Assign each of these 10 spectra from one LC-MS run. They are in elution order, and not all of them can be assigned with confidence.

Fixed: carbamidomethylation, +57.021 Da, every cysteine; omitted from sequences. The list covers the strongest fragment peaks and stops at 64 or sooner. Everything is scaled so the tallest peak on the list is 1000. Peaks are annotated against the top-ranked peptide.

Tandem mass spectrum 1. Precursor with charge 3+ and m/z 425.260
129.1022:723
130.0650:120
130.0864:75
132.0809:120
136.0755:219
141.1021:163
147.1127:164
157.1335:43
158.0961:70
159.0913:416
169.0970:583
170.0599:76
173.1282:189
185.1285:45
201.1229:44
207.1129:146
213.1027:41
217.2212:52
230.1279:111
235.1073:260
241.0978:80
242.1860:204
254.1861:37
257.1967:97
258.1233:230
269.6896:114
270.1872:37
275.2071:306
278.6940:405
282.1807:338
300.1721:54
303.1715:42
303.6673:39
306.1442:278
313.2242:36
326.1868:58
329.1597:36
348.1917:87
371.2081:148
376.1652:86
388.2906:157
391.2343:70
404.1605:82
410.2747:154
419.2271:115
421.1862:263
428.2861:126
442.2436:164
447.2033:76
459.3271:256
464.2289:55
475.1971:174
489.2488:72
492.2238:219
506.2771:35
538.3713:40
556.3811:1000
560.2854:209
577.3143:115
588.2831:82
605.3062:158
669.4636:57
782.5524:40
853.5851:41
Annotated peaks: y1 = 147.1127, y2 = 275.2071, y3 = 388.2906, y4 = 459.3271, y5 = 556.3811, y5++ = 278.6940, y6 = 669.4636, y7 = 782.5524, y8 = 853.5851, b2 = 258.1233, b3 = 421.1862, b4 = 492.2238, b5 = 605.3062, y1-H2O = 129.1022, y1-NH3 = 130.0864, y2-H2O = 257.1967, a2 = 230.1279, a4 = 464.2289, a5 = 577.3143, int. PA-CO = 141.1021, int. AL-CO = 157.1335, int. PA = 169.0970, int. AL = 185.1285, int. AY-CO = 207.1129, int. AY = 235.1073, int. IK = 242.1860, int. IPA = 282.1807, int. AYA = 306.1442, int. AIK = 313.2242, int. YAL = 348.1917, int. PAIK = 410.2747, int. AYAL = 419.2271, immonium Y = 136.0755, immonium W = 159.0913
Likeliest peptide: WAYALIPAIKK (almost certain)
Molecular formula: C64H100N14O13
Cleavages seen: 9 of 10
Precursor neutral mass: 1272.758 Da

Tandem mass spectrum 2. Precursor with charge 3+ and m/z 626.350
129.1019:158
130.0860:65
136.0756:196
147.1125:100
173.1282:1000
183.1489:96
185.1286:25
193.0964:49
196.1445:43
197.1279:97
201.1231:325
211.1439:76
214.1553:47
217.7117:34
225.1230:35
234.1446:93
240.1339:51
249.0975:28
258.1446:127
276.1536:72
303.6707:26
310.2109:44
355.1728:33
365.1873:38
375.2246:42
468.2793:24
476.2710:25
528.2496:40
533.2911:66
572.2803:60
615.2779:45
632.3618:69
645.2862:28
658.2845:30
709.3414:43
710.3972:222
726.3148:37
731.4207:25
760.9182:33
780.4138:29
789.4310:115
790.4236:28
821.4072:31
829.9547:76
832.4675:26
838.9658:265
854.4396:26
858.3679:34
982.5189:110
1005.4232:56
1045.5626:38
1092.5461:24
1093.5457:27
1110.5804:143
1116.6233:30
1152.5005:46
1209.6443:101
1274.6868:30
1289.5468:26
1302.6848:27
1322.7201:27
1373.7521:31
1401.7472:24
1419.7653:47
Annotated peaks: no assignments
Likeliest peptide: no peptide assigned
Precursor neutral mass: 1876.028 Da

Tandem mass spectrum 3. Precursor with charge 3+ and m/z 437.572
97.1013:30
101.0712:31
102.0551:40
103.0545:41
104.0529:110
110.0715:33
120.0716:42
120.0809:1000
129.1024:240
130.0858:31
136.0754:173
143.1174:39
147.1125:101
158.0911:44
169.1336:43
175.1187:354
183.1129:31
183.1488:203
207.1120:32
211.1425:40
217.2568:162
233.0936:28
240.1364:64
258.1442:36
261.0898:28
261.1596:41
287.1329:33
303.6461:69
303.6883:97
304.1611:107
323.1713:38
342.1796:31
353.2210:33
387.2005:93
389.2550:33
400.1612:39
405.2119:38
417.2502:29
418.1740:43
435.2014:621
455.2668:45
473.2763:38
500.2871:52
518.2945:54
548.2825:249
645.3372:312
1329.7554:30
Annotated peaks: y1 = 175.1187, y2 = 304.1611, y3 = 435.2014, y4 = 548.2825, y5 = 645.3372, y5++ = 323.1713, b2 = 258.1442, b4 = 518.2945, y1-NH3 = 158.0911, y2-NH3 = 287.1329, y3-NH3 = 418.1740, b2-H2O = 240.1364, b3-H2O = 353.2210, b4-H2O = 500.2871, a1 = 102.0551, int. PI-CO = 183.1488, int. PI = 211.1425, int. ME-CO = 233.0936, int. ME = 261.0898, int. LF = 261.1596, int. KLF = 389.2550, immonium M = 104.0529, immonium F = 120.0809
Likeliest peptide: EKLFFPIMER isolated at M+1 (almost certain)
Molecular formula: C62H96N14O15S
Cleavages seen: 7 of 9
Precursor neutral mass: 1309.694 Da (M+1 peak)

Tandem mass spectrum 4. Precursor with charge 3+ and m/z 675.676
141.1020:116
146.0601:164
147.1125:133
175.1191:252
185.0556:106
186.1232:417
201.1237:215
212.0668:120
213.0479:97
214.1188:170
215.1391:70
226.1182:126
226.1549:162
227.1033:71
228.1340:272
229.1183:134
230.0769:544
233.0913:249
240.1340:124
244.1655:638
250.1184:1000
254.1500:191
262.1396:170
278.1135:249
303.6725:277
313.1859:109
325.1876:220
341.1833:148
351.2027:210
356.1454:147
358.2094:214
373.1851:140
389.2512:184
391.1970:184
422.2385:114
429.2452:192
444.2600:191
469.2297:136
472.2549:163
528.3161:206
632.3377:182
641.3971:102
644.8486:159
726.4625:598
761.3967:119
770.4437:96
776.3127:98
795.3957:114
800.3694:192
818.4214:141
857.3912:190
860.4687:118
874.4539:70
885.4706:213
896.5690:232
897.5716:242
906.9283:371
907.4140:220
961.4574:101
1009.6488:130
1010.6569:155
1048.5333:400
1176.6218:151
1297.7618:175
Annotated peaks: y1 = 147.1125, y2 = 244.1655, y3 = 358.2094, y4 = 429.2452, y5 = 528.3161, y6 = 641.3971, y7 = 770.4437, y8 = 885.4706, y9 = 1048.5333, y10 = 1176.6218, y15++ = 874.4539, b2 = 278.1135, b3 = 391.1970, y2-H2O = 226.1549, y3-NH3 = 341.1833, b3-H2O = 373.1851, a2 = 250.1184
Likeliest peptide: NYLDITEKYDELVANPK (almost certain)
Molecular formula: C91H141N21O31
Cleavages seen: 12 of 16
Precursor neutral mass: 2024.006 Da

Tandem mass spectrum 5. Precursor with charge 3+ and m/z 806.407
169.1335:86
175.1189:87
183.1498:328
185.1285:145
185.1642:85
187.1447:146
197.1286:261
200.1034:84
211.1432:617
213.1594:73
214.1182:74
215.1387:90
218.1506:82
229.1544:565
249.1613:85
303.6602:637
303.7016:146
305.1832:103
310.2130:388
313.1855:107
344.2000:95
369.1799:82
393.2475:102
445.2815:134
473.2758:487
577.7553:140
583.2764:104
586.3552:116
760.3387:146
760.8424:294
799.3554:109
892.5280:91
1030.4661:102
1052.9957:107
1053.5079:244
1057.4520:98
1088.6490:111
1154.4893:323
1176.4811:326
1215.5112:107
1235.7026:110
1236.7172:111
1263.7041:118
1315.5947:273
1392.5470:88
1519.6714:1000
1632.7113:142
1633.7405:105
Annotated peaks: no assignments
Likeliest peptide: unassigned
Precursor neutral mass: 2416.199 Da

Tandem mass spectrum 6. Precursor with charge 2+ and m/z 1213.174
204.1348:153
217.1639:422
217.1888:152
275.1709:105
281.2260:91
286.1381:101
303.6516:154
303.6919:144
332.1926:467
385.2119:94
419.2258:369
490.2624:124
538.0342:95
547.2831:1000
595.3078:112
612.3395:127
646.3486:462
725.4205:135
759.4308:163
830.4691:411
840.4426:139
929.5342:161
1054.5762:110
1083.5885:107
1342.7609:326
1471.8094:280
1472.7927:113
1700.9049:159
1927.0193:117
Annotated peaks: y2 = 204.1348, y3 = 275.1709, y4 = 332.1926, y5 = 419.2258, y6 = 490.2624, y7 = 547.2831, y8 = 646.3486, y9 = 759.4308, y10 = 830.4691, y11 = 929.5342, y15 = 1342.7609, y16 = 1471.8094, y20 = 1927.0193, b4 = 385.2119, b6 = 612.3395, b7 = 725.4205, b8 = 840.4426, b6-NH3 = 595.3078, int. LDG = 286.1381
Likeliest peptide: VLDGLNLDIEKGEVVALVGASGAGK isolated at M+1 (almost certain)
Molecular formula: C106H182N28O36
Cleavages seen: 17 of 24
Precursor neutral mass: 2424.333 Da (M+1 peak)

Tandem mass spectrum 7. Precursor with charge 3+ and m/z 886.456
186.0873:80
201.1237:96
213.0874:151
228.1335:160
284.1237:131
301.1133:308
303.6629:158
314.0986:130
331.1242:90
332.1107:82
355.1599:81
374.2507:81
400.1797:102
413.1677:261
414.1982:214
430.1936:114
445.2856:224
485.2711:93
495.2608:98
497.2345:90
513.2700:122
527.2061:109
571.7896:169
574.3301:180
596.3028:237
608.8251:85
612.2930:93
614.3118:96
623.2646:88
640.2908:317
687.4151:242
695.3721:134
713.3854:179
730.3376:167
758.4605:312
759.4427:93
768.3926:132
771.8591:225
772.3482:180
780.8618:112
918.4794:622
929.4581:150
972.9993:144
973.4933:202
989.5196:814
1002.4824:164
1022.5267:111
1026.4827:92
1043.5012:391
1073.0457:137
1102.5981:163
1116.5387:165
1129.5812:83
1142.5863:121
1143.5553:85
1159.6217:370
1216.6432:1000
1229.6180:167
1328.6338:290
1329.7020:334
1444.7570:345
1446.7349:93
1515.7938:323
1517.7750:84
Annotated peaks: y3 = 374.2507, y4 = 445.2856, y5 = 574.3301, y6 = 687.4151, y7 = 758.4605, y8 = 918.4794, y9 = 989.5196, y9++ = 495.2608, y10 = 1102.5981, y11 = 1159.6217, y12 = 1216.6432, y12++ = 608.8251, y14 = 1444.7570, y15 = 1515.7938, y19++ = 972.9993, y20++ = 1022.5267, y21++ = 1073.0457, y22++ = 1129.5812, b4 = 400.1797, b5 = 513.2700, b6 = 614.3118, b7 = 713.3854, b9 = 929.4581, b10 = 1043.5012, b13 = 1328.6338, b6-H2O = 596.3028, b7-H2O = 695.3721, b10-NH3 = 1026.4827, a5 = 485.2711, int. GQ = 186.0873, int. TV = 201.1237, int. LGG = 228.1335, int. N[Deamidated]GQ = 301.1133, int. SEN = 331.1242, int. N[Deamidated]GQL = 414.1982, int. VSEN = 430.1936, y19++ 13C = 973.4933
Likeliest peptide: VN[Deamidated]GQLTVSENVADLGGLACALEAAKR (highly likely)
Molecular formula: C111H189N33O40S
Cleavages seen: 19 of 25
Precursor neutral mass: 2656.346 Da

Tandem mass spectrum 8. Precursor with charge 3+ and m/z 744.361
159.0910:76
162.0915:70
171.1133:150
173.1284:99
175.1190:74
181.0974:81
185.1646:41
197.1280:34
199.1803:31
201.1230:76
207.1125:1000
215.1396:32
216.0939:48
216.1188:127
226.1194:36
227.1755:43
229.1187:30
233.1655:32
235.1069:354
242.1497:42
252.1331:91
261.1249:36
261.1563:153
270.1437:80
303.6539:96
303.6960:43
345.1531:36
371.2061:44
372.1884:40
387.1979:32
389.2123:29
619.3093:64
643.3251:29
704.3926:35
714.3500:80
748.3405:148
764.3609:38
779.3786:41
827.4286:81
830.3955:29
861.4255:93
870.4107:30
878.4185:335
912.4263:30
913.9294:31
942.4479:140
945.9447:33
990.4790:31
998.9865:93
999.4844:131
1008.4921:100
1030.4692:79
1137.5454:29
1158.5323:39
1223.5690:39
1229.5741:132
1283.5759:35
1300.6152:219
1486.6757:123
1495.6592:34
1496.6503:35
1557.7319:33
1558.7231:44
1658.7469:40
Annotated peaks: no assignments
Likeliest peptide: unidentified
Precursor neutral mass: 2230.061 Da

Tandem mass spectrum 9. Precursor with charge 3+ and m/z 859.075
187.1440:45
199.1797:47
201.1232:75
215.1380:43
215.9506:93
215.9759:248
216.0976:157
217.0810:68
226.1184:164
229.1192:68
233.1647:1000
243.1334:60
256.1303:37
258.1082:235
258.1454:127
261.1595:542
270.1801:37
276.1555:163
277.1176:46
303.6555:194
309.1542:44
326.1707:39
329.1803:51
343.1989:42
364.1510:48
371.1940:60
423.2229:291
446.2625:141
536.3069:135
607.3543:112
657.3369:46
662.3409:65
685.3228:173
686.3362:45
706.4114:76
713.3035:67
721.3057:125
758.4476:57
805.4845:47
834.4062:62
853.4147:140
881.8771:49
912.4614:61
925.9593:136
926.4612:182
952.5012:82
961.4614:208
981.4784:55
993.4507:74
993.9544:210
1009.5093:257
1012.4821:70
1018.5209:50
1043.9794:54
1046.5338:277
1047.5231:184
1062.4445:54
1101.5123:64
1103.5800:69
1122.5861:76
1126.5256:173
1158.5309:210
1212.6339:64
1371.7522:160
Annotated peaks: y2 = 276.1555, y3 = 423.2229, y4 = 536.3069, y6 = 706.4114, y7 = 805.4845, y17++ = 993.4507, y18++ = 1043.9794, b2 = 261.1595, y2-H2O = 258.1454, y17-CH4SO++ = 961.4614, b8-NH3 = 926.4612, a2 = 233.1647, int. VVA = 270.1801
Likeliest peptide: FLLDTPQQDGGQWDM[Oxidation]VVALFEK with a sodium ion in place of a proton (+21.982 Da) (unlocalised) (highly likely)
Precursor neutral mass: 2574.203 Da

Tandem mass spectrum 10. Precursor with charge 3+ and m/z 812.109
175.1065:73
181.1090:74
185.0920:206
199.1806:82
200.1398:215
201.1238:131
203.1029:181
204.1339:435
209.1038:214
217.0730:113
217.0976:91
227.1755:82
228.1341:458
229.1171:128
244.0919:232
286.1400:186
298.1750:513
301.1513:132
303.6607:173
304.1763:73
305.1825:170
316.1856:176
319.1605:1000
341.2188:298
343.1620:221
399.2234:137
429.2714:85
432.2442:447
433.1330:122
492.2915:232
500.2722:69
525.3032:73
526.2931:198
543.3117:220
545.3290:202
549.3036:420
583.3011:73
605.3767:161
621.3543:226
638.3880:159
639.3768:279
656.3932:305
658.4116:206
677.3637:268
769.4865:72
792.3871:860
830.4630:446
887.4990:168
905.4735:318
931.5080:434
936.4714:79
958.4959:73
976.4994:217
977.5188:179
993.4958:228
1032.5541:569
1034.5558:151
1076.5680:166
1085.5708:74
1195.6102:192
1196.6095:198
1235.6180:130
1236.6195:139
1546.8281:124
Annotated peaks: y2 = 204.1339, y3 = 319.1605, y4 = 432.2442, y5 = 545.3290, y6 = 658.4116, y8 = 830.4630, y9 = 931.5080, y10 = 1032.5541, y11 = 1195.6102, b2 = 203.1029, b3 = 316.1856, b4 = 429.2714, b5 = 543.3117, b6 = 656.3932, b7 = 769.4865, y3-H2O = 301.1513, b2-H2O = 185.0920, b3-H2O = 298.1750, b5-H2O = 525.3032, b6-H2O = 638.3880, b6-NH3 = 639.3768, a2 = 175.1065, int. LL-CO = 199.1806, int. LN-CO = 200.1398, int. LD-CO = 201.1238, int. LL = 227.1755, int. LN = 228.1341, int. LD = 229.1171, int. DQ = 244.0919, int. GLD = 286.1400, int. LLN = 341.2188, int. GGLD = 343.1620, int. GDLL = 399.2234, y11 13C = 1196.6095
Likeliest peptide: TTLLNIIGGLDQYTTGDLLIN[Deamidated]GK (almost certain)
Molecular formula: C108H180N26O37
Cleavages seen: 15 of 22
Precursor neutral mass: 2433.305 Da

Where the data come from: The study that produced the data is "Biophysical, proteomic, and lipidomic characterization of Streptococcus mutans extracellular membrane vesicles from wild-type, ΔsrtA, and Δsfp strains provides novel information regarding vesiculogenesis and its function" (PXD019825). The origin of the sample is Streptococcus mutans serotype C. Recorded for this sample: material: cytoplasmic membrane; medium: Terleckyj defined medium; genotype: wild type. The sample was digested using trypsin. Which instrument? Q Exactive HF.